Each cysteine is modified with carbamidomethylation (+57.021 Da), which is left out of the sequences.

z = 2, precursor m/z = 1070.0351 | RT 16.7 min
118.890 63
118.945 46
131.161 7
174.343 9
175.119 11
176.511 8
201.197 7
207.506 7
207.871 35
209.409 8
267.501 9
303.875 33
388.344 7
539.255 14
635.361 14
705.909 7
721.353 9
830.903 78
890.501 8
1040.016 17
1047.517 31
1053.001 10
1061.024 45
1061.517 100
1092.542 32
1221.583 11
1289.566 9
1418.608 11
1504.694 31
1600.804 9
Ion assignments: prec-NH3++ = 1061.517, y14++ = 830.903, prec-H2O++ = 1061.024, y9 = 1092.542, b9 = 1047.517, y13 = 1504.694, b5 = 635.361, y4 = 539.255, y10 = 1221.583, y1 = 175.119, b14 = 1600.804
Putative IDs:
#1 IHIDRGPEEKPAQESNYR: highly likely
Modifications: none | Elemental formula: C91H143N29O31 | Monoisotopic mass: 2138.0505 Da | Precursor error: +2.4 ppm | Explained intensity: 55% | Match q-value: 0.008 | Species: Homo sapiens | Precursor neutral mass: 2138.056 Da | Order not shown by the fragments: I1-D4, G6-E8, K10-E14, S15-Y17

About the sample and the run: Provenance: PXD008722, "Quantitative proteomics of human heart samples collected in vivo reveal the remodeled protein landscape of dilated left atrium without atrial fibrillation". organism=Homo sapiens. Conditions of this sample: material: right atrium biopsy; clinical group: mitral valve regurgitation; fraction: 6. Enzymatic digestion was performed using trypsin. Instrument and fragmentation method: Q Exactive, HCD.